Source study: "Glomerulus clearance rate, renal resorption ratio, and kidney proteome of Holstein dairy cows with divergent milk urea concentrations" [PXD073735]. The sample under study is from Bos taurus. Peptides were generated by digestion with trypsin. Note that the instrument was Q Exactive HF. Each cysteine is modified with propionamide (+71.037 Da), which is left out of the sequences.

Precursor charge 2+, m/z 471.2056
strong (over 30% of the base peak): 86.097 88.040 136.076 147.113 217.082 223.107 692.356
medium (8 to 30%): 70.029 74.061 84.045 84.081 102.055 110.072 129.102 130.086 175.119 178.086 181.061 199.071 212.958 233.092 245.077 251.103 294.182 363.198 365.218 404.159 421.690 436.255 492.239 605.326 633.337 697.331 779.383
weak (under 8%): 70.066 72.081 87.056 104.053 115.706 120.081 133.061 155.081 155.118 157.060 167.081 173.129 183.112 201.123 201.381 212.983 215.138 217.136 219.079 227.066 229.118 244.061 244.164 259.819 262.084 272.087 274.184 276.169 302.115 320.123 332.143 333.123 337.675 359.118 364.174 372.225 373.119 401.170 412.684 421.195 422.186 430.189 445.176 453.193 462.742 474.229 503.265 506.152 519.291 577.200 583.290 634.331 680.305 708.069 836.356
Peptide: DENM[Oxidation]AAFK, confident, 99%
Formula: C39H60N10O15S
Precursor error: +0.7 ppm
Explained intensity: 44%
Bonds covered: 6 of 7
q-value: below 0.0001
Source protein: 2-Hydroxyacid oxidase 2 (HAO2, Q3ZBW2)
Residues: 36-43
Measured neutral mass: 940.397 Da
Annotated peaks:
ion	m/z
immonium E-H2O	84.045
immonium K-NH3	84.081
immonium N	87.056
a1	88.040
immonium E	102.055
immonium M	104.053
immonium F	120.081
y1-H2O	129.102
y1-NH3	130.086
y1	147.113
a2	217.082
b2-H2O	227.066
b2	245.077
y2-H2O	276.169
y2	294.182
NM[Oxidation]A internal	333.123
b3	359.118
y3	365.218
NM[Oxidation]AA internal	404.159
y4	436.255
b4	506.152
y5-CH4SO	519.291
y5	583.290
y6-CH4SO	633.337
y6-NH3	680.305
y6	697.331
Probably mixed in: YSSLETSR, charge 2, m/z 471.73; its peaks: y1 175.119, b2 251.103, y3 363.198, y4 492.239, y5 605.326, y6 692.356, y7 779.383